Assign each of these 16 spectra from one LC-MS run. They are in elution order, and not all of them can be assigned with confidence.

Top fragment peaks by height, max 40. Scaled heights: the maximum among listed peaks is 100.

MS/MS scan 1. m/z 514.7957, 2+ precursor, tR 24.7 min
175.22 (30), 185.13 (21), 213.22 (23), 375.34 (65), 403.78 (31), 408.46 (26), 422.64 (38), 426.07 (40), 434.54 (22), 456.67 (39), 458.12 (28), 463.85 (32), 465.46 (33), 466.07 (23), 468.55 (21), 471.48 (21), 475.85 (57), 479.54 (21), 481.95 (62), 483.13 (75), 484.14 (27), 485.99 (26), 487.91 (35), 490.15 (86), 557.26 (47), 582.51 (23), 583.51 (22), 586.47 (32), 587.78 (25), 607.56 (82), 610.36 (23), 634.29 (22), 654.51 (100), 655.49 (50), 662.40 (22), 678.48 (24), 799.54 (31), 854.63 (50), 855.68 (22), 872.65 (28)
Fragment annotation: 654.51 b6, 490.15 y4, 375.34 y3, 655.49 b6 isotope, 854.63 b8, 175.22 y1, 213.22 b2, 855.68 b8 isotope, 185.13 a2
Hits:
  LVAVRDAER	fair

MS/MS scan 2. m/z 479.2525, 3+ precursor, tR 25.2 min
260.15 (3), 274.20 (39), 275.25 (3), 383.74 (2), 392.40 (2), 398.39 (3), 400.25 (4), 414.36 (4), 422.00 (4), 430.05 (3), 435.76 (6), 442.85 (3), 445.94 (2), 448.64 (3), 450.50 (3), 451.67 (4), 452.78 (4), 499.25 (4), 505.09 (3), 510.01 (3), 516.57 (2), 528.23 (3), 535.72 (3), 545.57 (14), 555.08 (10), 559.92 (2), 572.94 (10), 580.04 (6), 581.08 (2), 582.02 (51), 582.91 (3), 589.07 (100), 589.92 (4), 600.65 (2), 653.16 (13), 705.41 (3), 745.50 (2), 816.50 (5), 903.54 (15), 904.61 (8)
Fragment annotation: 589.07 y11^2, 582.02 b11^2, 274.20 y2, 545.57 y10^2, 653.16 y12^2, 572.94 b11-H2O^2, 400.25 b4-H2O, 499.25 b5-H2O, 260.15 b2, 510.01 y9^2
Hits:
  MKSAVYRGPGDVR	good

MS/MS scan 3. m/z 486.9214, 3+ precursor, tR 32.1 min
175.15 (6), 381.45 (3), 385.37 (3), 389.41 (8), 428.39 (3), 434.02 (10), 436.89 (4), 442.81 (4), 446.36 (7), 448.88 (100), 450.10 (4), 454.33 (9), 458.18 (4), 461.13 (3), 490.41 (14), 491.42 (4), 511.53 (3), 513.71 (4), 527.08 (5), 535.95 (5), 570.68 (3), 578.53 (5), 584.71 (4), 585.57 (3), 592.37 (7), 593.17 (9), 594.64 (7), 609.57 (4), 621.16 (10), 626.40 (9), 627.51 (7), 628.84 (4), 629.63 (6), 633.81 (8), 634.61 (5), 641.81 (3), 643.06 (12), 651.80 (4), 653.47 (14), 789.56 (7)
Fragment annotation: 448.88 y10^3, 653.47 y5, 490.41 y4, 643.06 b10^2, 626.40 b5-NH3, 389.41 y3, 633.81 b10-H2O^2, 594.64 y9^2, 592.37 b9^2, 175.15 y1, 535.95 b8^2, 491.42 y4 isotope, 428.39 b3
Hits:
  DRRTNYYTLTR	good
Source protein: Helix-turn-helix transcriptional regulator (FQA18_07410, A0A558GBW2)

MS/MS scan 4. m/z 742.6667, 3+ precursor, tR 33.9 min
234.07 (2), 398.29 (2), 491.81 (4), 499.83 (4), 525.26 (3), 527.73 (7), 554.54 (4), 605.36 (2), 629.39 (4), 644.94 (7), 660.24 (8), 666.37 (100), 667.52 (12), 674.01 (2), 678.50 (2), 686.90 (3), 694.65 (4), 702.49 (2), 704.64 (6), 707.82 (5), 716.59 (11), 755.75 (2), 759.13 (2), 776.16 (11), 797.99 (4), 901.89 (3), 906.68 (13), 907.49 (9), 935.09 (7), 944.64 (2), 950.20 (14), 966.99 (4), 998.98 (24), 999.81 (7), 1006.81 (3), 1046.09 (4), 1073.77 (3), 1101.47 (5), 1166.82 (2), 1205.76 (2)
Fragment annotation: 666.37 y18^3, 950.20 y17^2, 906.68 y16^2, 499.83 y9^2, 234.07 y2
Hits:
  TEPSPEDM(ox)PVESRTGYEASK	tentative

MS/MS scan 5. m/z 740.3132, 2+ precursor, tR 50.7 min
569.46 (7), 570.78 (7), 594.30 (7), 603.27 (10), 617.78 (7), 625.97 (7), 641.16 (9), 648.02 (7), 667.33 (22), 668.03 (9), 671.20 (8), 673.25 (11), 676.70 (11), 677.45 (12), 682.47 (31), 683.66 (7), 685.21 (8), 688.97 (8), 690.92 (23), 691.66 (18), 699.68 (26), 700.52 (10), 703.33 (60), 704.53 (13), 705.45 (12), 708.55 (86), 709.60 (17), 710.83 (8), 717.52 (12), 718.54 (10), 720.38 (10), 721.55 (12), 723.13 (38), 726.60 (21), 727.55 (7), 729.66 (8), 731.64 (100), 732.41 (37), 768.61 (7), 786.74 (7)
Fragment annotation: none
Hits: no peptide assigned

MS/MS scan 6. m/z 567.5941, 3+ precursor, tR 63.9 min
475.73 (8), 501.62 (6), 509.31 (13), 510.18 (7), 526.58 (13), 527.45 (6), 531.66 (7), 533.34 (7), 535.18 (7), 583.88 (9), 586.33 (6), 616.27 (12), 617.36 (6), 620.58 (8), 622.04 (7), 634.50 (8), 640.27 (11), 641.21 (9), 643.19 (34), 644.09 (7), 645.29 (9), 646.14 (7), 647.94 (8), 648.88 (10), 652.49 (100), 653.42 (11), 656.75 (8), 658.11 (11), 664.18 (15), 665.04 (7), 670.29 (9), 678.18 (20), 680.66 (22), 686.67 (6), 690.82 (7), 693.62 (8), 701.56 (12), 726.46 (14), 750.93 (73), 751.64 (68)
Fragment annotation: 750.93 y13^2, 640.27 y5, 670.29 b12^2
Hits:
  TVDMEDVEAAYDKSK	tentative

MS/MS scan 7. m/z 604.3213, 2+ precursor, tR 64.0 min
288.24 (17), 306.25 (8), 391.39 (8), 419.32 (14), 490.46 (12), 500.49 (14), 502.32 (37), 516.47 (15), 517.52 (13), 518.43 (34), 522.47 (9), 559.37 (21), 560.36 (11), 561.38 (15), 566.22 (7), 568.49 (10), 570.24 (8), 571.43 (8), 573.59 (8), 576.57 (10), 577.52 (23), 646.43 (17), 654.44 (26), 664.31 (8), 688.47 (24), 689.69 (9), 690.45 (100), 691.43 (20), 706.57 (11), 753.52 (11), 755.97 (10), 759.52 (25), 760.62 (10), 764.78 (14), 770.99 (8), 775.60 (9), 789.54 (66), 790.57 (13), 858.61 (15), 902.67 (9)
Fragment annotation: 690.45 y6, 789.54 y7, 502.32 y4, 518.43 b5, 688.47 b7-H2O, 691.43 y6 isotope, 288.24 b3-H2O, 419.32 b4, 790.57 y7 isotope, 706.57 b7, 902.67 y8, 391.39 a4, 306.25 b3
Hits:
  ASFIVSTPETR	fair

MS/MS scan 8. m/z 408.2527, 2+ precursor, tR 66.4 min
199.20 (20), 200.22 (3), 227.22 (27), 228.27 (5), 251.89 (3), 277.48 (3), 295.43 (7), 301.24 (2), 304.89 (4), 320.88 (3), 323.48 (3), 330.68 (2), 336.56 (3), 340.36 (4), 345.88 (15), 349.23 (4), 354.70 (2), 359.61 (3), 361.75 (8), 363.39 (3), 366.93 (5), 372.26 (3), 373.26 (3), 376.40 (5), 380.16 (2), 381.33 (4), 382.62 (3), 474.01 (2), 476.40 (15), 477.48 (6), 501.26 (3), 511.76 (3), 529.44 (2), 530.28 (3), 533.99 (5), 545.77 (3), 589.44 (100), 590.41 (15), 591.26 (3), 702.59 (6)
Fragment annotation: 589.44 y5, 227.22 b2, 199.20 a2, 476.40 y4, 590.41 y5 isotope, 477.48 y4 isotope, 702.59 y6, 340.36 b3
Hits:
  LLLDSVR	speculative

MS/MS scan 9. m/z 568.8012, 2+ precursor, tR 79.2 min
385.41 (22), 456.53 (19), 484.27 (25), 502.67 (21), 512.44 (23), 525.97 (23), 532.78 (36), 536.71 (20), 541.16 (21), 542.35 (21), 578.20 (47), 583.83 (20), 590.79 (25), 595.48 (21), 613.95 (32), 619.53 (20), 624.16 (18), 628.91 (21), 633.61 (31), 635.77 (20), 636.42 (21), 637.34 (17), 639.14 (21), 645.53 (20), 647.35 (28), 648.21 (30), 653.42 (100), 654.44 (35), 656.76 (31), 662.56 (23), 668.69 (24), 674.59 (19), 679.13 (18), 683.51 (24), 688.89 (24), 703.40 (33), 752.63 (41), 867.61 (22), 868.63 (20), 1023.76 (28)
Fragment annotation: 653.42 y5, 752.63 y6, 654.44 y5 isotope, 1023.76 y9, 512.44 y9^2, 867.61 y7, 385.41 b4, 636.42 y5-NH3
Hits:
  LGVDVTTFER	tentative

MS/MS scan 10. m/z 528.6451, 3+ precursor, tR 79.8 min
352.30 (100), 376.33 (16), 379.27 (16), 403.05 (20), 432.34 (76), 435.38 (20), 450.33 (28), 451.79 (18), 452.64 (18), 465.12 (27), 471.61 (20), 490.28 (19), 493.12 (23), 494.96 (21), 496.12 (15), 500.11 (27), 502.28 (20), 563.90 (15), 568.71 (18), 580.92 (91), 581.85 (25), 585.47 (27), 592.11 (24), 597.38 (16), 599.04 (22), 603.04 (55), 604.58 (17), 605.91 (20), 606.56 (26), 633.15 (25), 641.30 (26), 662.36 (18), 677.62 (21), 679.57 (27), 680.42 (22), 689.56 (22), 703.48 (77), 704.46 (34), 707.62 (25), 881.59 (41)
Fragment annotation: 352.30 y7^2, 703.48 y7, 432.34 y4-H2O or b9-H2O^2, 881.59 b9, 704.46 y7 isotope, 450.33 y4, 679.57 b7, 707.62 y14^2, 403.05 y8^2, 490.28 y5-NH3 or b10^2, 379.27 y3
Hits:
  VAIKGPLTTPVGAGFR	fair

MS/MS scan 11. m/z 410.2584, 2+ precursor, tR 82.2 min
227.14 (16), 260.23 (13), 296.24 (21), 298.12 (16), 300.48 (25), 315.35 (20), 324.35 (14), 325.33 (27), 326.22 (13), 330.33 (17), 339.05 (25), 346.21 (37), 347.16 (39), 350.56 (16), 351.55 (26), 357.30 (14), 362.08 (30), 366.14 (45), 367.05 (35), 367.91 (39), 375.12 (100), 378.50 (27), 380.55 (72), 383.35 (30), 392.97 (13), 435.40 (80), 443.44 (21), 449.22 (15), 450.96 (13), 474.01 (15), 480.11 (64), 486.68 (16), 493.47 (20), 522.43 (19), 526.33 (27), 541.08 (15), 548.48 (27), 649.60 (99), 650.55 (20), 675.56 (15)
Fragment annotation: 375.12 y6^2, 649.60 y5, 435.40 y3, 325.33 y5^2, 548.48 y4, 650.55 y5 isotope
Hits:
  AVTLFLR	tentative

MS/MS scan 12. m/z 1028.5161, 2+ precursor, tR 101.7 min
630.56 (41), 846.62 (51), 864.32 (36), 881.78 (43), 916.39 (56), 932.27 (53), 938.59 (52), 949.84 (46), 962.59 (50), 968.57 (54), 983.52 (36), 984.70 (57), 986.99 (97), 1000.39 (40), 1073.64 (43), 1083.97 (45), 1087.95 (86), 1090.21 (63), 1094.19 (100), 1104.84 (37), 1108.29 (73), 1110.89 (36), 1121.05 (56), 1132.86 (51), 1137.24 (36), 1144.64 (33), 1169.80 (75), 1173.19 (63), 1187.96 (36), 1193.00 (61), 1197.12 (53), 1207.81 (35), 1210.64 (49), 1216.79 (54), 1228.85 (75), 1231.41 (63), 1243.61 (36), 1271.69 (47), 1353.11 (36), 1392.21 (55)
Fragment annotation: none
Hits: none found

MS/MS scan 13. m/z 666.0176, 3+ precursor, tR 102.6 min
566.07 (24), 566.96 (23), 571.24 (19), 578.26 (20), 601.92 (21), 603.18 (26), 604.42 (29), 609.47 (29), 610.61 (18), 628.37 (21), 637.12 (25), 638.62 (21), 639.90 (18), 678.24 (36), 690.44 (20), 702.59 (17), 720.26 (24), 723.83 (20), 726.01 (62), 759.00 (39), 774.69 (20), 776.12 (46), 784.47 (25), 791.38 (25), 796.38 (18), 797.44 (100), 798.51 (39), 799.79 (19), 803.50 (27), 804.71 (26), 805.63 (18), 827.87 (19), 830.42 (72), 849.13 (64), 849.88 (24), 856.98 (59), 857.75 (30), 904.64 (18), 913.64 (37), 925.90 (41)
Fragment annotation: 856.98 y16^2, 925.90 b18^2, 913.64 y17^2, 678.24 y6, 628.37 b6 or y12^2, 571.24 y10^2
Hits:
  GLISKELGGYGDQMSSLLK	good

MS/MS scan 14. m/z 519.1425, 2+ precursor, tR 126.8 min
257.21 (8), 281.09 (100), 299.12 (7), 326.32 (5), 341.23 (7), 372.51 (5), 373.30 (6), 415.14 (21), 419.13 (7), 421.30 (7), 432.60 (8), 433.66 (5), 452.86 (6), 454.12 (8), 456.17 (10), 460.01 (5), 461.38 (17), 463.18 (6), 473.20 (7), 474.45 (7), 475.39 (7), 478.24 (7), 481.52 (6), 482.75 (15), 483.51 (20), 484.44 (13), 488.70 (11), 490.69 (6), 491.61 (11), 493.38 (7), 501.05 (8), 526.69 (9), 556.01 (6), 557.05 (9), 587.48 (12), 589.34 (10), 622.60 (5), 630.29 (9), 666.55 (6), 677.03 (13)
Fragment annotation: none
Hits: unknown

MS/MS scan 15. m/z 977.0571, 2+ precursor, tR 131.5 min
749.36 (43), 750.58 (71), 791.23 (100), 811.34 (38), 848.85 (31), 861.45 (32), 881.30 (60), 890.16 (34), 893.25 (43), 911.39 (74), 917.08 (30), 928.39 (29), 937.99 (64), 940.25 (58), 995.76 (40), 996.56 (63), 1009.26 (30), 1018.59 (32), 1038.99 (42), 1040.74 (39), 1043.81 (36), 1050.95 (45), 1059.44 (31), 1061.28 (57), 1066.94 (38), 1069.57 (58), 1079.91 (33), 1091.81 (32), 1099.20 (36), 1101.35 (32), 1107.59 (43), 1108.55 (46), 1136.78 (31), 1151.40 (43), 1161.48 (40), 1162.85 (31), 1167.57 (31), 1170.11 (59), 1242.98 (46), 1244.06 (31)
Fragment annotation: none
Hits: no peptide assigned

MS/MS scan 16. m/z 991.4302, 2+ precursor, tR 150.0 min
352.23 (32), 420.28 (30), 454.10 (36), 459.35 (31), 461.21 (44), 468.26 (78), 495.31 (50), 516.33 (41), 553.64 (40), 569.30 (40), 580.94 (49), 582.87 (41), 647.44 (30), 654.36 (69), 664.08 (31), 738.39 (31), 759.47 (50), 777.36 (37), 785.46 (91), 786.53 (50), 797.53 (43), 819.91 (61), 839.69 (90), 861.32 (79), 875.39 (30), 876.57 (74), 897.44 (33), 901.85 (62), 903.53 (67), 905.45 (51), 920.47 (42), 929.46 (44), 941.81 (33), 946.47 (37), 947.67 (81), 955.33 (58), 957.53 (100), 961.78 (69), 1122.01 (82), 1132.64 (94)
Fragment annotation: none
Hits: no peptide assigned

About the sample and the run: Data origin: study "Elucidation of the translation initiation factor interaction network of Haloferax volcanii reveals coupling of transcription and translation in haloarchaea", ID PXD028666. The analysed material came from Haloferax volcanii. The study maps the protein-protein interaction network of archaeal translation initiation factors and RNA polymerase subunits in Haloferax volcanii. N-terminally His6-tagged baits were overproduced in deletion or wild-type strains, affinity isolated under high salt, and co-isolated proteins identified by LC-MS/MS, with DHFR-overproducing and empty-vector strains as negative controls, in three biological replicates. Sample details: material: cytoplasmic extract, nickel affinity eluate; extract: His6-tag co-affinity isolation, tryptic digest. Cleaved with trypsin. Tandem mass spectra were obtained on LTQ Orbitrap Velos by means of CID fragmentation. Fragment m/z values are accurate only to about 0.5.